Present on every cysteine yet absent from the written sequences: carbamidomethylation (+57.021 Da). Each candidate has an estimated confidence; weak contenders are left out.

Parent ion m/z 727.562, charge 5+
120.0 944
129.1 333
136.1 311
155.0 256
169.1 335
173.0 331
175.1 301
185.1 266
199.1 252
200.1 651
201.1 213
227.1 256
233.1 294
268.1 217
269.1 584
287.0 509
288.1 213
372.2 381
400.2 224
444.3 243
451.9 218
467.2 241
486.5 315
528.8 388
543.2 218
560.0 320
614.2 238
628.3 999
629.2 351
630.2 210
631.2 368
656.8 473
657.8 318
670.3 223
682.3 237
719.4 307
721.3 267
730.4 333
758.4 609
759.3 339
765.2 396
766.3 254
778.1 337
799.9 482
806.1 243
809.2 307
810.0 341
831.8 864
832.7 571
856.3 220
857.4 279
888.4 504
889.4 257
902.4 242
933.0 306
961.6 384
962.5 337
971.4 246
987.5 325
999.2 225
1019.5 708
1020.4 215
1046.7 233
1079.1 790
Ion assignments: 175.1 -> y1; 628.3 -> y5; 765.2 -> y6; 902.4 -> y7; 451.9 -> y7^2; 758.4 -> y12^2; 1019.5 -> y16^2; 1046.7 -> y26^3; 1079.1 -> y27^3; 173.0 -> b2; 287.0 -> b3; 400.2 -> b4; 856.3 -> b16^2; 155.0 -> b2-H2O; 120.0 -> imm F; 136.1 -> imm Y; 629.2 -> y5 13C; 766.3 -> y6 13C
ID: ATNIPAVQANKFDIIDFLFSM(ox)SEYHHPENIR (fairly confident, 90%)
Modifications: oxidation on M21; Elemental formula: C164H245N43O49S; Calculated monoisotopic mass: 3632.7722 Da; Intensity explained: 34%; Cleavages seen: 11 of 30; Protein match: Integrator complex subunit 1 (IntS1, Q9W1C5); Protein positions: 668-698; Residues whose order the peaks leave open: A1-T2, A6-I15, F17-F19, S20-Y24, P27-I30

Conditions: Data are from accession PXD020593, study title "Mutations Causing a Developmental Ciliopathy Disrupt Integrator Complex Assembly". The study covers Drosophila melanogaster and Homo sapiens. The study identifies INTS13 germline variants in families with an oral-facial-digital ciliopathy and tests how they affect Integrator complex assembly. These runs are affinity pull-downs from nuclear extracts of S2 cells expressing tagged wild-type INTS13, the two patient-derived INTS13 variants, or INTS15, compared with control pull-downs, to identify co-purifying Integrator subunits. Conditions of this sample: strain: S2. Cleavage enzyme: trypsin. The data come from Orbitrap Fusion. Fragment masses are of low resolution, good to about 0.5 m/z.